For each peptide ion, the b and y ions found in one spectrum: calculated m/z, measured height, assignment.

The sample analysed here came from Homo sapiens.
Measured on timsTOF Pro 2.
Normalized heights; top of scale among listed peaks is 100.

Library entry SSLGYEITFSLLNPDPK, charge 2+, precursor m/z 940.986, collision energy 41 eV
-----
244.166 ... 97 (y2)
570.288 ... 55 (y5)
683.372 ... 47 (y6)
796.456 ... 22 (y7)
851.415 ... 17 (b8)
1030.557 ... 100 (y9)
1131.604 ... 52 (y10)
1244.688 ... 81 (y11)
-----

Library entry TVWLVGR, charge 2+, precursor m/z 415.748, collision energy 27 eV
-----
331.209 ... 36 (y3)
387.203 ... 22 (b3)
444.293 ... 29 (y4)
630.372 ... 100 (y5)
729.441 ... 12 (y6)
-----

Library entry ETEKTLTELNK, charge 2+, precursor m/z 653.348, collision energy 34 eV
-----
231.098 ... 91 (b2)
261.156 ... 100 (y2)
374.240 ... 19 (y3)
488.235 ... 18 (b4)
503.282 ... 61 (y4)
589.283 ... 19 (b5)
604.330 ... 93 (y5)
702.367 ... 37 (b6)
717.414 ... 44 (y6)
803.415 ... 77 (b7)
818.462 ... 40 (y7)
932.457 ... 19 (b8)
946.557 ... 70 (y8)
1045.541 ... 19 (b9)
1176.647 ... 19 (y10)
-----

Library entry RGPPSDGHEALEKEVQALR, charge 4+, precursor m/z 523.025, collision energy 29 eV
-----
288.203 ... 61 (y2)
359.240 ... 23 (y3)
402.691 ... 35 (b8(2+))
467.212 ... 100 (b9(2+))
487.299 ... 69 (y4)
495.267 ... 13 (b5)
502.731 ... 87 (b10(2+))
543.319 ... 38 (y9(2+))
586.367 ... 13 (y5)
610.294 ... 39 (b6)
623.794 ... 48 (b12(2+))
667.316 ... 13 (b7)
687.842 ... 35 (b13(2+))
711.889 ... 12 (y12(2+))
715.410 ... 30 (y6)
752.363 ... 30 (b14(2+))
804.375 ... 45 (b8)
843.505 ... 40 (y7)
938.482 ... 53 (y17(2+))
972.547 ... 28 (y8)
-----

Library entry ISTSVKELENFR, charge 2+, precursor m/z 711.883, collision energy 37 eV
-----
436.230 ... 79 (y3)
565.273 ... 100 (y4)
678.357 ... 37 (y5)
807.400 ... 32 (y6)
935.495 ... 61 (y7)
1034.563 ... 32 (y8)
1121.595 ... 55 (y9)
1222.643 ... 26 (y10)
-----

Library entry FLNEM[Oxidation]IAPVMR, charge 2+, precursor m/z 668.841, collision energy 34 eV
-----
261.160 ... 27 (b2)
306.159 ... 54 (y2)
375.203 ... 100 (b3)
405.228 ... 40 (y3)
502.281 ... 14 (y4)
504.245 ... 60 (b4)
573.318 ... 81 (y5)
651.281 ... 24 (b5)
686.402 ... 27 (y6)
764.365 ... 30 (b6)
835.402 ... 54 (b7)
962.480 ... 27 (y8)
1076.523 ... 58 (y9)
-----

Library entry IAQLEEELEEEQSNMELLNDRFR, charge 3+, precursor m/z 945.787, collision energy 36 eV
-----
313.187 ... 93 (b3)
410.725 ... 100 (y6(2+))
426.271 ... 49 (b4)
478.288 ... 58 (y3)
531.788 ... 52 (y8(2+))
555.314 ... 19 (b5)
597.308 ... 16 (y9(2+))
654.330 ... 18 (y10(2+))
684.356 ... 42 (b6)
761.875 ... 38 (y12(2+))
813.399 ... 37 (b7)
826.396 ... 44 (y13(2+))
890.918 ... 34 (y14(2+))
926.483 ... 79 (b8)
955.439 ... 70 (y15(2+))
1011.981 ... 82 (y16(2+))
1076.502 ... 59 (y17(2+))
1141.024 ... 75 (y18(2+))
1184.568 ... 29 (b10)
1205.545 ... 69 (y19(2+))
1262.087 ... 86 (y20(2+))
1326.116 ... 40 (y21(2+))
1361.635 ... 14 (y22(2+))
1441.669 ... 30 (b12)
-----

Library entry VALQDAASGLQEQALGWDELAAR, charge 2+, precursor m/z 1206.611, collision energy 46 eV
-----
412.255 ... 59 (b4)
527.282 ... 100 (b5)
559.320 ... 33 (y5)
669.357 ... 50 (b7)
1101.569 ... 17 (y10)
1358.670 ... 33 (y12)
1552.797 ... 44 (b16)
-----

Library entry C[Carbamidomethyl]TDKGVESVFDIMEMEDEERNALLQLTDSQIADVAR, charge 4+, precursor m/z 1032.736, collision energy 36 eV
-----
246.156 ... 46 (y2)
345.224 ... 55 (y3)
377.113 ... 18 (b3)
460.251 ... 100 (y4)
488.724 ... 32 (b9(2+))
505.208 ... 46 (b4)
531.289 ... 67 (y5)
538.273 ... 45 (y10(2+))
594.815 ... 30 (y11(2+))
619.772 ... 55 (b11(2+))
644.373 ... 58 (y6)
658.844 ... 44 (y12(2+))
676.314 ... 18 (b12(2+))
715.386 ... 54 (y13(2+))
741.834 ... 22 (b13(2+))
772.431 ... 44 (y7)
806.355 ... 44 (b14(2+))
859.463 ... 9 (y8)
936.397 ... 34 (b16(2+))
974.490 ... 9 (y9)
976.440 ... 46 (b9)
1075.538 ... 99 (y10)
1122.953 ... 71 (b19(2+))
1129.075 ... 10 (y20(2+))
1188.622 ... 25 (y11)
1193.596 ... 10 (y21(2+))
1201.003 ... 9 (b20(2+))
1238.536 ... 18 (b11)
1259.116 ... 9 (y22(2+))
1293.543 ... 73 (b22(2+))
1316.680 ... 22 (y12)
1350.085 ... 9 (b23(2+))
1351.620 ... 28 (b12)
1406.627 ... 35 (b24(2+))
1470.657 ... 21 (b25(2+))
1527.199 ... 8 (b26(2+))
1577.723 ... 18 (b27(2+))
-----